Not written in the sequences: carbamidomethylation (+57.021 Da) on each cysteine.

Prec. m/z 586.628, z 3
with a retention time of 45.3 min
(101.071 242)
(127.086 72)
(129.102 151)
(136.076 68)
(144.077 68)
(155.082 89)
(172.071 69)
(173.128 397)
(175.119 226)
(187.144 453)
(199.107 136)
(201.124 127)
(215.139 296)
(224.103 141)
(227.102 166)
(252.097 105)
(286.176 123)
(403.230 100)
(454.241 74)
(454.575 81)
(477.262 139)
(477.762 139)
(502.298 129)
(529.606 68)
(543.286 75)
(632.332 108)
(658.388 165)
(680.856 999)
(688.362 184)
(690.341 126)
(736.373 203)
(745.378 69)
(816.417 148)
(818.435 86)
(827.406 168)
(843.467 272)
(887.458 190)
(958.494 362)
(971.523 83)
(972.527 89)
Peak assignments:
175.119 → y(1)
690.341 → y(6)
818.435 → y(7)
632.332 → y(12)^2
680.856 → y(13)^2
745.378 → y(14)^2
529.606 → y(15)^3
172.071 → b(2)
736.373 → y(14)-H2O^2
252.097 → b(3)-NH3
144.077 → a(2)
Call: NGPEPSASSLKDEAVTR
Confidence: 0.90
Calculated monoisotopic mass: 1756.8592 Da
Intensity explained: 30%
Measured neutral mass: 1756.862 Da
Probably co-isolated: SLQGQGVVIDR (2+), giving b(2) 201.124, y(3) 403.230, y(4) 502.298, y(6) 658.388, y(8) 843.467, y(9) 971.523

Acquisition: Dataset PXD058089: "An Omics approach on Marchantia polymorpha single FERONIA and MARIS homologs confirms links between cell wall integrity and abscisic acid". The sample was prepared from Marchantia polymorpha. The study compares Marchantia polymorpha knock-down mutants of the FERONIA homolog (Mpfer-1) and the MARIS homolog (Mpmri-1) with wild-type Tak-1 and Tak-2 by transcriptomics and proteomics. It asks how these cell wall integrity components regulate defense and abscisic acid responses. Proteins were subjected to digestion with trypsin. Run on Q Exactive Plus, fragmented with HCD.